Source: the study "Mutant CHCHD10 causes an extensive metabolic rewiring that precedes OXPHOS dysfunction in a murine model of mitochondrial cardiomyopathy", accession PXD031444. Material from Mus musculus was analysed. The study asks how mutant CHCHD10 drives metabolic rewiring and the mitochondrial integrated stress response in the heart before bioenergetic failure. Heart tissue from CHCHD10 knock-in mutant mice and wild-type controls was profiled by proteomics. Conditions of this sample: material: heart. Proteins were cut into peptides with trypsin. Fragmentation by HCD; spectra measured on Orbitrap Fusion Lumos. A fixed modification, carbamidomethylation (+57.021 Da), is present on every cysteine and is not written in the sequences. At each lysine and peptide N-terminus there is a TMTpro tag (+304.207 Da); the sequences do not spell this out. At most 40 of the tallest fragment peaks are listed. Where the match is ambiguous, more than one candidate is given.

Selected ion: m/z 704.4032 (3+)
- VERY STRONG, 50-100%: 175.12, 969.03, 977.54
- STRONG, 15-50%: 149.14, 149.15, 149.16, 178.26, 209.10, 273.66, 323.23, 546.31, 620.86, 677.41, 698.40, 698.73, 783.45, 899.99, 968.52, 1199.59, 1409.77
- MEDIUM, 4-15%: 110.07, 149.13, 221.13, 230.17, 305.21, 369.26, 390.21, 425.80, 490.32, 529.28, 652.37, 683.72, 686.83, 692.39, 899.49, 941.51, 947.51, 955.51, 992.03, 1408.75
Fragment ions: 175.12 is y1 +R, 546.31 is y5, 273.66 is y5²⁺, 369.26 is b1²⁺ +K, 425.80 is b2²⁺ +L, 490.32 is b3²⁺ +E, 620.86 is b5²⁺ +CT, 677.41 is b6²⁺ +L, 783.45 is b8²⁺ +PD, 969.03 is b12²⁺, 529.28 is y5-NH3, 698.40 is p-H2O³⁺, 698.73 is p-NH3³⁺, 305.21 is whole tag
Proposed sequence: KLECTLPDGTGRR - 0.99
Chemical formula: C77[13C]14H157N23[15N]4O27S
Calculated mass: 2110.1814 Da
Precursor error: +3.0 ppm
Backbone bonds with an ion: 7 of 12
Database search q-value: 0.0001
Neutral mass: 2110.188 Da